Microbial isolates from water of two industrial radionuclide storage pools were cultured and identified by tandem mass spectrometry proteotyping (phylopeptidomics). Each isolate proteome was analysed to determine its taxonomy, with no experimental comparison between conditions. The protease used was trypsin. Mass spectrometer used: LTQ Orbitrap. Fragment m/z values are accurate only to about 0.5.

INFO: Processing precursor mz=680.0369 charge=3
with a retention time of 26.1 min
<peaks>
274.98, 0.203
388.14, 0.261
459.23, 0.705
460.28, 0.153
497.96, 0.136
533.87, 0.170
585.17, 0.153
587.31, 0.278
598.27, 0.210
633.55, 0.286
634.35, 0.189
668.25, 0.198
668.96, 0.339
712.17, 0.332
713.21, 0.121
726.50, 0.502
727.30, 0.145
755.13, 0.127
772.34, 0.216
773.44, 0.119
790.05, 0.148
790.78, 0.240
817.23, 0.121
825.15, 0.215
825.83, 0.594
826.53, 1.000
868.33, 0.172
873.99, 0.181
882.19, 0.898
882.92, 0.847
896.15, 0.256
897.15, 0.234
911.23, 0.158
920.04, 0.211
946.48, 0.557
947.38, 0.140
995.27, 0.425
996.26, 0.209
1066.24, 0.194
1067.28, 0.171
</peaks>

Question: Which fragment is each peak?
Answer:
m/z 274.98: y2 +QK
m/z 388.14: y3 +I
m/z 459.23: y4 +A
m/z 587.31: y5 +Q
m/z 772.34: y7 +NA
m/z 920.04: y19^2
m/z 712.17: b8
m/z 896.15: b10 +LA
m/z 995.27: b11 +V
m/z 497.96: b11^2
m/z 1066.24: b12 +A
m/z 533.87: b12^2
m/z 633.55: b14^2 +EA
m/z 726.50: b16^2 +NA
m/z 825.83: b18^2 +QA
m/z 882.19: b19^2 +I
m/z 946.48: b20^2 +Q
m/z 598.27: b13^2 or y12-H2O^2
m/z 825.15: b9 or y8-H2O
m/z 460.28: y4 M+1
m/z 713.21: b8 M+1
m/z 773.44: y7 M+1
m/z 996.26: b11 M+1

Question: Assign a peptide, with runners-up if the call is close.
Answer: AQGEAAAILAVAEANAQAIQK - 99%

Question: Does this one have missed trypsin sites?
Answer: No.

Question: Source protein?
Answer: Protein QmcA (qmcA, A0ABN9I2W1, Ralstonia pickettii), residues 225 to 245; it is shared, with other genes numbering 2.

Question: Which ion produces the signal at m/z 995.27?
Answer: m/z 995.27 corresponds to b11, i.e. the first 11 residues (AQGEAAAILAV), charge 1+.